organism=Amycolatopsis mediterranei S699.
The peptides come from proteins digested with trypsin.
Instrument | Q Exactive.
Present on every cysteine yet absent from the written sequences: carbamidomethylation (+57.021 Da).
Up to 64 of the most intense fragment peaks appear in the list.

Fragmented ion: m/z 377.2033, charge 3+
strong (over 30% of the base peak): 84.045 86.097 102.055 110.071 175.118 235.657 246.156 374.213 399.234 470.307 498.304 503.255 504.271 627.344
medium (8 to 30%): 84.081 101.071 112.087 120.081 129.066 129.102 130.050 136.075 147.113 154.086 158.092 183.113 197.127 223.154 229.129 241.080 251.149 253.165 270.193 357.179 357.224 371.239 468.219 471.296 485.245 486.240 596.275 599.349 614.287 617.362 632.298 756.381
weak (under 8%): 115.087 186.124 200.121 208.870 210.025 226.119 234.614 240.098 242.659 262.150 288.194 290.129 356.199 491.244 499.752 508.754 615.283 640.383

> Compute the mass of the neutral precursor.
1128.588 Da, calculated as (m/z − 1.00728) × 3.

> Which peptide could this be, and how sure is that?
LREVEEQAR
Conf.: confident, 99%

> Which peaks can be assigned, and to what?
| m/z | ion |
|---|---|
| 84.045 | immonium E-H2O |
| 86.097 | immonium L/I |
| 101.071 | immonium Q |
| 102.055 | immonium E |
| 112.087 | immonium R-NH3 |
| 158.092 | y1-NH3 |
| 175.118 | y1 |
| 200.121 | b3++ |
| 229.129 | y2-NH3 |
| 246.156 | y2 |
| 253.165 | b2-NH3 |
| 270.193 | b2 |
| 357.179 | y6-H2O++ |
| 371.239 | a3 |
| 374.213 | y3 |
| 399.234 | b3 |
| 470.307 | a4 |
| 485.245 | y4-H2O |
| 498.304 | b4 |
| 499.752 | y8-H2O++ |
| 503.255 | y4 |
| 508.754 | y8++ |
| 599.349 | a5 |
| 614.287 | y5-H2O |
| 627.344 | b5 |
| 632.298 | y5 |
| 756.381 | b6 |